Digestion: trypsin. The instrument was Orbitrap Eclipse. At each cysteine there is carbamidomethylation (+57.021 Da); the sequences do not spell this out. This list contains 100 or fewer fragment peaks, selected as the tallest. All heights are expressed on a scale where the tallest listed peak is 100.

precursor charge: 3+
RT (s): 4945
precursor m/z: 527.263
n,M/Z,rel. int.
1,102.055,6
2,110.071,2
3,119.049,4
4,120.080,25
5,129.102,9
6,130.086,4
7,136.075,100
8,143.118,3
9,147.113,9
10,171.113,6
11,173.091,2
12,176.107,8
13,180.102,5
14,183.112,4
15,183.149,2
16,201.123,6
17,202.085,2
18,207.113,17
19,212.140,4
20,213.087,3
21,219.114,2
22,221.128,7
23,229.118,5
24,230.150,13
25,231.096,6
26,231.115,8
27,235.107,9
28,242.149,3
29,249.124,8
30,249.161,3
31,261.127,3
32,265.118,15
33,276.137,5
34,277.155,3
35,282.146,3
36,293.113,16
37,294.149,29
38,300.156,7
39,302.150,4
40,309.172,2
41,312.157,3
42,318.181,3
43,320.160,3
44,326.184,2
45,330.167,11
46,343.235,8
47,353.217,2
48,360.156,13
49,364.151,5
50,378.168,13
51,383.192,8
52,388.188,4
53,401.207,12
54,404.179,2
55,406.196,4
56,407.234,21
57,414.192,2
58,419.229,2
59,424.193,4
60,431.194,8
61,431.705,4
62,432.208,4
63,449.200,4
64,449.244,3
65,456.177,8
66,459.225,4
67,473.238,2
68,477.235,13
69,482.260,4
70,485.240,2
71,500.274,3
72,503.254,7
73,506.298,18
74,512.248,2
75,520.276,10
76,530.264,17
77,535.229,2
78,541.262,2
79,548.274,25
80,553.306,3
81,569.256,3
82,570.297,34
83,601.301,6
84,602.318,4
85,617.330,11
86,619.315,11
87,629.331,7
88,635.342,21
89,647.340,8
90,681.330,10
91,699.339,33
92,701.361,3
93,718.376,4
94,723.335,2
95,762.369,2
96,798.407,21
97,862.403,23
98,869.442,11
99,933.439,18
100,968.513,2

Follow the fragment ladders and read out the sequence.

For precursor m/z 527.263 and charge 3+: neutral mass 1578.767 Da.

We read the y series from the C-terminus, starting from water plus a proton (19.018):
y1 147.113: +128.095 = K
y2 294.149: +147.036 = M(+15.99)
y3 407.234: +113.085 = L/I
y4 570.297: +163.063 = Y
y5 699.339: +129.042 = E
y6 862.403: +163.064 = Y
y7 933.439: +71.036 = A
Last y -> MH+ (whole peptide): 646.34 = unidentified residues

From the N-terminus, the b series, with one proton (1.007) as its origin:
b2 249.124: +248.117 = maybe F + T; order not shown
b3 378.168: +129.044 = E
b4 477.235: +99.067 = V
b5 548.274: +71.039 = A
b6 647.340: +99.066 = V
b7 718.376: +71.036 = A

So far the sequence reads <248.117>EVAVAYEYLM(+15.99)K, with masses in place of the unread parts. L stands for leucine or isoleucine, which have the same mass.

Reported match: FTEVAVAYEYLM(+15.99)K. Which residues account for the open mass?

The gap of 248.117 is FT, calculated 248.116.
The whole peptide comes to 1578.764 Da, against 1578.767 measured.

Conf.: secure
Fragment ions:
102.055  Imm-E
120.080  Imm-F
129.102  y1-H2O+
130.086  y1-NH3+
136.075  Imm-Y
143.118  internal-VA-CO
147.113  y1+
171.113  internal-VA
201.123  internal-EV-CO
207.113  internal-AY-CO
221.128  a2+
229.118  internal-EV
230.150  y2-CH4SO+
231.115  b2-H2O+
235.107  internal-AY
242.149  internal-AVA
249.124  b2+
249.161  internal-YL-CO
261.127  internal-LM(+15.99)
265.118  internal-YE-CO
276.137  y2-H2O+
277.155  internal-YL
282.146  internal-EVA-H2O
293.113  internal-YE
294.149  y2+
300.156  internal-EVA
312.157  internal-TEV-H2O
330.167  internal-TEV
343.235  y3-CH4SO+
360.156  b3-H2O+
364.151  internal-AYE
378.168  b3+
388.188  internal-EYL-H2O
401.207  internal-TEVA
406.196  internal-EYL
407.234  y3+
424.193  internal-YLM(+15.99)
431.705  y6++
449.244  a4+
456.177  internal-YEY
459.225  b4-H2O+
477.235  b4+
506.298  y4-CH4SO+
520.276  a5+
530.264  b5-H2O+
548.274  b5+
570.297  y4+
629.331  b6-H2O+
635.342  y5-CH4SO+
647.340  b6+
681.330  y5-H2O+
699.339  y5+
718.376  b7+
798.407  y6-CH4SO+
862.403  y6+
869.442  y7-CH4SO+
933.439  y7+
968.513  y8-CH4SO+